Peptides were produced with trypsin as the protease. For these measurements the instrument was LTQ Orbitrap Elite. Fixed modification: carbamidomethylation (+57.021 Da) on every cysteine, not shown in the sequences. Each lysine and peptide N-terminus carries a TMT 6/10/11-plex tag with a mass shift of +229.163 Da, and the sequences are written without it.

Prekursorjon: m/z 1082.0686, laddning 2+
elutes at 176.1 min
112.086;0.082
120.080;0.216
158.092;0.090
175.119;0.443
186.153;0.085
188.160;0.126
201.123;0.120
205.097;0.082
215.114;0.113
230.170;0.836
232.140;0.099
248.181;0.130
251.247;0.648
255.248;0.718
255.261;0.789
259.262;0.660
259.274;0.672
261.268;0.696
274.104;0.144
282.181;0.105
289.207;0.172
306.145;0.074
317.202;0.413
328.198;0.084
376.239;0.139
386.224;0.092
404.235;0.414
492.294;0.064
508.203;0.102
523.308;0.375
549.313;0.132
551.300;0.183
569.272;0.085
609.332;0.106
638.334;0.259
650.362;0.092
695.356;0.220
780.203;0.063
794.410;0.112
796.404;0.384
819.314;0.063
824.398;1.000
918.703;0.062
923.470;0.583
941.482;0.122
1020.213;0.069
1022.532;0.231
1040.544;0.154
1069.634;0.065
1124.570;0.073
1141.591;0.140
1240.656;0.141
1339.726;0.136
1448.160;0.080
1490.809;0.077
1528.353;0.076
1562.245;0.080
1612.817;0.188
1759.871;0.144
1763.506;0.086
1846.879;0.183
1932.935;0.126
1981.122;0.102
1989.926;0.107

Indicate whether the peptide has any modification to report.
Nope.

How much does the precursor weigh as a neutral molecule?
2162.123 Da, the result of (m/z minus 1.00728) times 2.

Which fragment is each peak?
- 175.119: y(1) +R
- 232.140: y(2) +G
- 492.294: y(4) +FL
- 549.313: y(5) +G
- 650.362: y(6) +T
- 794.410: y(8) +GS
- 941.482: y(9) +F
- 1040.544: y(10) +V
- 1141.591: y(11) +T
- 1240.656: y(12) +V
- 1339.726: y(13) +V
- 1612.817: y(16) +SGE
- 1759.871: y(17) +F
- 317.202: b(1) +S
- 404.235: b(2) +S
- 551.300: b(3) +F
- 638.334: b(4) +S
- 695.356: b(5) +G
- 824.398: b(6) +E
- 923.470: b(7) +V
- 1022.532: b(8) +V
- 158.092: y(1)-NH3
- 215.114: y(2)-NH3
- 328.198: y(3)-NH3
- 1124.570: y(11)-NH3
- 386.224: b(2)-H2O
- 289.207: a(1)
- 376.239: a(2)
- 523.308: a(3)
- 796.404: a(6)
- 201.123: internal VT
- 205.097: internal FG
- 274.104: internal SGE
- 306.145: internal TGF
- 112.086: imm(R-NH3)
- 120.080: imm(F)
- 230.170: tag ion

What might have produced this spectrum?
SSFSGEVVTVFGSTGFLGR, 99%

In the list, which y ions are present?
y1, y2, y4, y5, y6, y8, y9, y10, y11, y12, y13, y16 and y17.

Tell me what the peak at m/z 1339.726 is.
The peak at m/z 1339.726 comes from y(13), that is, the last 13 residues (VVTVFGSTGFLGR), charge 1+.